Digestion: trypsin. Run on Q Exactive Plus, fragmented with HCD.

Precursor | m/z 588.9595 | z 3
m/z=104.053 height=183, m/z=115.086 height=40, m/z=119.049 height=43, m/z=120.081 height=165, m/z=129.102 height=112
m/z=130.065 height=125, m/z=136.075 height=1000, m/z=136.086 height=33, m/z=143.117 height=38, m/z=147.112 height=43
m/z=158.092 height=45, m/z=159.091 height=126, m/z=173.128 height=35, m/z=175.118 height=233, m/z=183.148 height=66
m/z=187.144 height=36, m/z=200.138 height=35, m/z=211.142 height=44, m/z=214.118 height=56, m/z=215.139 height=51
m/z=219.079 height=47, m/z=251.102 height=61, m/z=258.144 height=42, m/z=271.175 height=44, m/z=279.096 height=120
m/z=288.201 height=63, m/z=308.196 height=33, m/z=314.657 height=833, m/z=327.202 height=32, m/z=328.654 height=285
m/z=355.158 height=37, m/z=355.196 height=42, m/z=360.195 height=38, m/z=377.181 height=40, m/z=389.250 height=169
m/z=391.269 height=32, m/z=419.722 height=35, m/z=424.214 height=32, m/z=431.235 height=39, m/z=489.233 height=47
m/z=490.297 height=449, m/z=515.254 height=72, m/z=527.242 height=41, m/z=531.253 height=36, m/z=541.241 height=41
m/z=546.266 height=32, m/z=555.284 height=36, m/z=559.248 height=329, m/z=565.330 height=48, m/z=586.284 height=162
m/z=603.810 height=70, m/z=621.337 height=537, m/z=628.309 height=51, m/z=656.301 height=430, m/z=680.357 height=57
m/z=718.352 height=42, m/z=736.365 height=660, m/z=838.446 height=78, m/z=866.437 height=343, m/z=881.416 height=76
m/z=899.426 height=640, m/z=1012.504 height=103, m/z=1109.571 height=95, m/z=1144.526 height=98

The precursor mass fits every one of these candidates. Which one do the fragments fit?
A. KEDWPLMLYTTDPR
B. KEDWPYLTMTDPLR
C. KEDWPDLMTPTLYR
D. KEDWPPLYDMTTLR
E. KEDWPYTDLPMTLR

The answer is D. Matched b and y fragment ions: 8 for A, 9 for B, 8 for C, 19 for D and 10 for E.

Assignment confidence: 0.99
Explained peaks: imm M = 104.05; imm Y = 136.08; y1-NH3 = 158.09; imm W = 159.09; y1 = 175.12; internal-PL-CO = 183.15; internal-TL-CO = 187.14; internal-PL = 211.14; internal-TL = 215.14; internal-YD-CO = 251.10; b2 = 258.14; y2-NH3 = 271.18; internal-YD = 279.10; y2 = 288.20; internal-PPL = 308.20; b5^2 = 328.65; b3-H2O = 355.16; b6^2 = 377.18; y3 = 389.25; internal-PLYD = 489.23; y4 = 490.30; b8^2 = 515.25; a4 = 531.25; b4-H2O = 541.24; y9^2 = 555.28; b4 = 559.25; internal-PPLYD = 586.28; y10^2 = 603.81; y5 = 621.34; a5 = 628.31; b5 = 656.30; y6-H2O = 718.35; y6 = 736.37; a7 = 838.45; b7 = 866.44; y7-H2O = 881.42; y7 = 899.43; y8 = 1012.50; y9 = 1109.57; b9 = 1144.53